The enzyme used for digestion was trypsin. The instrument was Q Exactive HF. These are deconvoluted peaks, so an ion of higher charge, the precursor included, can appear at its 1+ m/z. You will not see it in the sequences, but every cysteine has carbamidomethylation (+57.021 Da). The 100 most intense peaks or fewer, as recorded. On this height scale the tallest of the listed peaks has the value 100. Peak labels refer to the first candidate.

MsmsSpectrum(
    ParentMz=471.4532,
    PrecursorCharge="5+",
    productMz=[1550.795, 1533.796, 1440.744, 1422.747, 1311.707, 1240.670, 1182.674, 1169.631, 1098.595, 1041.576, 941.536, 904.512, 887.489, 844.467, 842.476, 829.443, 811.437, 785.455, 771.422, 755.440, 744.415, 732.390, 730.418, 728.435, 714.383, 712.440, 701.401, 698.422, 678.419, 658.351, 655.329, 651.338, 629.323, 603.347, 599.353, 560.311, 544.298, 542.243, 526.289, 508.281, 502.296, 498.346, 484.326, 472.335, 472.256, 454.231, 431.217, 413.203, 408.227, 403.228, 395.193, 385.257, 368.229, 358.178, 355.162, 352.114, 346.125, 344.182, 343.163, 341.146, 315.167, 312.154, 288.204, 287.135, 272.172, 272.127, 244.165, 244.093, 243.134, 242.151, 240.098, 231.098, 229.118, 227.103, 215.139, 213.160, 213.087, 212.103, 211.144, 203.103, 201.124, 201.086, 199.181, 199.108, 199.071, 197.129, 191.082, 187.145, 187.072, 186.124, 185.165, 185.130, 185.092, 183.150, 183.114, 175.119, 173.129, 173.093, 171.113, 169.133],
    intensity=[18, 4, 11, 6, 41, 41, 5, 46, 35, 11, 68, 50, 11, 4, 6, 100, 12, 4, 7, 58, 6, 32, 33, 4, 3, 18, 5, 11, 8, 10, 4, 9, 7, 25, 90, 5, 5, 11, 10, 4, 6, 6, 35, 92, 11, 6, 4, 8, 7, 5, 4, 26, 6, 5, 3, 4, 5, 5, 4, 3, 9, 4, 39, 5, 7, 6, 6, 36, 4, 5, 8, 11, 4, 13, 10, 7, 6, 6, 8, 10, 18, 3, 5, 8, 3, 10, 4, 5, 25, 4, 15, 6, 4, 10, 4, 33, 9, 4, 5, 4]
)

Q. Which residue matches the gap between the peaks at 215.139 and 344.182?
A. The observed gap, 129.043, agrees with the residue mass of glutamate (E), 129.043.

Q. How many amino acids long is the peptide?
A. Residues: 21.

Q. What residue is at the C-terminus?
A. Arginine, R.

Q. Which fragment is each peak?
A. 175.119 = y1 +R | 678.419 = y5 | 904.512 = y7 +PE | 1041.576 = y8 +H | 1098.595 = y9 +G | 1169.631 = y10 +A | 1240.670 = y11 +A | 1311.707 = y12 +A | 1440.744 = y13 +E | 215.139 = b2 +IT | 344.182 = b3 +E | 544.298 = b5 +LS | 887.489 = y7-NH3 | 1422.747 = y13-H2O | 1550.795 = y14-H2O | 197.129 = b2-H2O | 526.289 = b5-H2O | 187.145 = a2 | 272.127 = internal EAA | 343.163 = internal EAAA | 431.217 = internal TELS

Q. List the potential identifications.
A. ITELSIQQEAAAGHPELRPHR [98%]